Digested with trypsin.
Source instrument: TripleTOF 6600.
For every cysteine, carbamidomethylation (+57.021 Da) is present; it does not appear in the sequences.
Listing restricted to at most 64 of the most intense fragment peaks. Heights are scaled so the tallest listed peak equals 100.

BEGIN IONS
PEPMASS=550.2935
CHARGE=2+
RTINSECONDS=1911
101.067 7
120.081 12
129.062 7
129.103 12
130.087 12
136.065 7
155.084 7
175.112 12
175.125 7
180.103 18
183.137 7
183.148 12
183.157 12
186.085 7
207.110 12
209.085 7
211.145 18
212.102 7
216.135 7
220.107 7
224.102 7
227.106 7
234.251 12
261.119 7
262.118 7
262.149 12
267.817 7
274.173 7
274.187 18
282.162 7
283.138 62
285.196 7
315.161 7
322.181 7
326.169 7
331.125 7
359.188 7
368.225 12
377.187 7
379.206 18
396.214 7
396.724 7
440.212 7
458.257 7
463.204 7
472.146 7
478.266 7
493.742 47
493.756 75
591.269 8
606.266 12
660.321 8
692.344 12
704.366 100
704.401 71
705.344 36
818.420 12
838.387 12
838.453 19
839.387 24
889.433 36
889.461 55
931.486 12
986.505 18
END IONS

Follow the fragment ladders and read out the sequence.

The 2+ precursor at m/z 550.2935 corresponds to a neutral mass of 1098.572 Da.

The y series goes from the C-terminus, and its starting value is water plus a proton (19.018):
y1 175.125: +156.107 = R
y2 322.181: +147.056 = F
y3 379.206: +57.025 = G
y4 478.266: +99.060 = V
y6 704.366: +226.100 = a mass that would fit E + P
y8 889.461: +185.095 = a mass that would fit A + N, or G + Q
y9 986.505: +97.044 = P
Gap from the last y ion to MH+: 113.07 = L/I

b series, read from the N-terminus, beginning at a proton (1.007):
b2 211.145: +210.138 = a mass that would fit L/I + P
b4 396.214: +185.069 = a mass that would fit A + N, or G + Q

Putting the steps together: LP[185.069 Da][226.100 Da]VGFR. This is not a full sequence. Read L as L or I.

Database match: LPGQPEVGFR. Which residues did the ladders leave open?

Gap 185.069 -> GQ (185.080)
Gap 226.100 -> PE (226.095)
Its calculated mass is 1098.582 Da, and the precursor gives 1098.572.

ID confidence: 90%
Labelled peaks: y1 = 175.125, y2 = 322.181, y3 = 379.206, y4 = 478.266, y6 = 704.366, y8 = 889.461, y9 = 986.505, y9^2+ = 493.756, b2 = 211.145, b4 = 396.214, a2 = 183.148, a4 = 368.225, int PGQ = 283.138, int PEV = 326.169, immonium F = 120.081